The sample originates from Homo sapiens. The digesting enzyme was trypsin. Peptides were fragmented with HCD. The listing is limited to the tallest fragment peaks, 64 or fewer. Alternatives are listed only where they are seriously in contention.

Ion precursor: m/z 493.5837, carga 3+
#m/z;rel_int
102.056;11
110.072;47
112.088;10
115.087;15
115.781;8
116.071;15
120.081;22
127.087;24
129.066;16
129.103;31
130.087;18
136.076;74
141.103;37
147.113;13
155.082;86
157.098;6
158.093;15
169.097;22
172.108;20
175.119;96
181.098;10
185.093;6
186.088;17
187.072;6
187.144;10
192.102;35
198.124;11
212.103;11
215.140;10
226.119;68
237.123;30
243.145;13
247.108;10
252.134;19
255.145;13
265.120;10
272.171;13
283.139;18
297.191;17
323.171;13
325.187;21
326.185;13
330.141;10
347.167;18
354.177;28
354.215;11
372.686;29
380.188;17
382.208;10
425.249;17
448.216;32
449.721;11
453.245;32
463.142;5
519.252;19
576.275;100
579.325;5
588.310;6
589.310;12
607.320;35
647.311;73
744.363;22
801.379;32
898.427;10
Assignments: 175.119 -> y1 +R | 347.167 -> y3 +GD | 448.216 -> y4 +T | 519.252 -> y5 +A | 576.275 -> y6 +G | 647.311 -> y7 +A | 744.363 -> y8 +P | 372.686 -> y8 2+ | 801.379 -> y9 +G | 898.427 -> y10 +P | 449.721 -> y10 2+ | 129.066 -> b2 +GA | 226.119 -> b3 +P | 283.139 -> b4 +G | 354.177 -> b5 +A | 453.245 -> b6 +V | 158.093 -> y1-NH3 | 330.141 -> y3-NH3 | 198.124 -> a3 | 255.145 -> a4 | 326.185 -> a5 | 425.249 -> a6 | 127.087 -> internal-PG-CO | 129.103 -> internal-VG-CO | 141.103 -> internal-AP-CO | 155.082 -> internal-PG | 157.098 -> internal-VG | 169.097 -> internal-AP | 252.134 -> internal-PGP | 323.171 -> internal-APGP | 325.187 -> internal-PGAV | 382.208 -> internal-PGAVG | 112.088 -> imm. R-NH3
Possible sequences: {"GAPGAVGAPGPAGATGDR": 0.99}
Calculated mass: 1477.7274 Da; Precursor error: +1.3 ppm; Backbone bonds with an ion: 14 of 17; Source protein: Collagen alpha-2(I) chain (COL1A2, P08123); Location: 676-693; Measured neutral mass: 1477.729 Da